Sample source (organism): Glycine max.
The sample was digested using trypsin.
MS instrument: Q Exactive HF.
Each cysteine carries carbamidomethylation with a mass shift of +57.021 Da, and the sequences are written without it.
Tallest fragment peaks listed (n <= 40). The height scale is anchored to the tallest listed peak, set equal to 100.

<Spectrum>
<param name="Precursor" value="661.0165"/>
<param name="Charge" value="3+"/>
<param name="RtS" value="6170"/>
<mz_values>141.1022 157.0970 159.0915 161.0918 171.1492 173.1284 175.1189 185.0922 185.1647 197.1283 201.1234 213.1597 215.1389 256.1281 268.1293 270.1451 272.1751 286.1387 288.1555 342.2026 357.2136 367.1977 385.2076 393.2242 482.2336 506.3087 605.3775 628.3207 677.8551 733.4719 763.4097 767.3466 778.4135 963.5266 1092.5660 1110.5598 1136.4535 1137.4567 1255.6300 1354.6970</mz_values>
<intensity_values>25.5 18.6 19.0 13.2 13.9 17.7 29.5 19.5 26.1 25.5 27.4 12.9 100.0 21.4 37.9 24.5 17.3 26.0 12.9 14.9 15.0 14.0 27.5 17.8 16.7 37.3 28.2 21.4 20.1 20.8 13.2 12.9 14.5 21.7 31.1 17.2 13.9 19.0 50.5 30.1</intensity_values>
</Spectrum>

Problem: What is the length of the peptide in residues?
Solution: It contains 17 residues.

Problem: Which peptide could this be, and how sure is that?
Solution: EIPSTVVYEDDKVLAFR
Certainty: 0.99
Other possibilities: none

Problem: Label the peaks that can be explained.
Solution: 157.0970 -> internal PS-CO | 173.1284 -> internal TV-CO | 175.1189 -> y1 | 185.0922 -> internal PS | 185.1647 -> internal VL-CO | 201.1234 -> internal TV | 213.1597 -> internal VL | 215.1389 -> a2 | 268.1293 -> internal PST-H2O | 270.1451 -> internal STV-H2O | 286.1387 -> internal PST | 288.1555 -> internal STV | 385.2076 -> internal PSTV | 393.2242 -> y3 | 506.3087 -> y4 | 605.3775 -> y5 | 628.3207 -> y10++ | 677.8551 -> y11++ | 733.4719 -> y6 | 963.5266 -> y8 | 1092.5660 -> y9 | 1255.6300 -> y10 | 1354.6970 -> y11

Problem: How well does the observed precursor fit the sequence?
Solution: Calc. m/z 661.0141, error +3.7 ppm.

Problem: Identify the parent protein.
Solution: HIT domain-containing protein (GLYMA_19G067800, I1N7B1), residues 57 to 73 (shared; other genes: 3).

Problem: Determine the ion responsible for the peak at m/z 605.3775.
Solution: It is y5 at m/z 605.3775: the last 5 residues (VLAFR), charge 1+.

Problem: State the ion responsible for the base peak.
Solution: At m/z 215.1389 the ion is a2, which denotes the first 2 residues (EI), charge 1+, minus CO.